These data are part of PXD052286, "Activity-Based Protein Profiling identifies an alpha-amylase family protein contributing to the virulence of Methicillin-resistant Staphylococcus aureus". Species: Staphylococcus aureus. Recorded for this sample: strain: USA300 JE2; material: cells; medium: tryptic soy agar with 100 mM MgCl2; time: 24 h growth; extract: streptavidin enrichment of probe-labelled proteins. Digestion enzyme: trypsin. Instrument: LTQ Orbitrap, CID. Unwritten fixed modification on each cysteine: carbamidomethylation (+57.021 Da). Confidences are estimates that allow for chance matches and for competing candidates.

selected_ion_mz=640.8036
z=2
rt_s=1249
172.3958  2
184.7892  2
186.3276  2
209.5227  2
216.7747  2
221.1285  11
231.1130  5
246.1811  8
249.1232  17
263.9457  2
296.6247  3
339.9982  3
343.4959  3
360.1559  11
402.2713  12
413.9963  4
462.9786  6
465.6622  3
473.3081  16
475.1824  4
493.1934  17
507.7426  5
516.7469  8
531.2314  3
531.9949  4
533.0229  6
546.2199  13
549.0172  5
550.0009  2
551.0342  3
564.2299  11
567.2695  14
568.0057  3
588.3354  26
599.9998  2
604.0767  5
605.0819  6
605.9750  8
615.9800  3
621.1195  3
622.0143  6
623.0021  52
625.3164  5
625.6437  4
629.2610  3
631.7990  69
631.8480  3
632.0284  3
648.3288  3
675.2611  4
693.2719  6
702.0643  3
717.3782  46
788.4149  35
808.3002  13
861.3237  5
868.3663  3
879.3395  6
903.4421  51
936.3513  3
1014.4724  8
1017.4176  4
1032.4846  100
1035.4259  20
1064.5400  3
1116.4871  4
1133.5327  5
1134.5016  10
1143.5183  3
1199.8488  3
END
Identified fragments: 1032.48 [y10], 631.80 [precursor-H2O^2], 903.44 [y9], 717.38 [y7], 788.41 [y8], 588.34 [y6], 1035.43 [b10], 493.19 [b4], 249.12 [b2], 473.31 [y5], 567.27 [y11^2], 546.22 [b5-H2O], 808.30 [b7], 402.27 [y4], 564.23 [b5], 360.16 [b3-H2O], 221.13 [a2], 1134.50 [b11], 246.18 [y2], 1014.47 [y10-H2O], 516.75 [y10^2], 879.34 [b8], 693.27 [b6], 231.11 [b2-H2O], 507.74 [y10-H2O^2], 1133.53 [y11], 861.32 [b8-H2O], 675.26 [b6-H2O], 475.18 [b4-H2O], 1116.49 [b11-H2O], 1017.42 [b10-H2O], 936.35 [b9]
Assignment: FTEDAEDAGVVK
ID confidence: secure
Lower-ranked matches: none
Modified residues: none | Monoisotopic mass: 1279.5932 Da | Precursor mass error: -0.4 ppm | Matched intensity: 76% | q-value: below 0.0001 | Measured neutral mass: 1279.593 Da | Order not fixed by the main ion series: none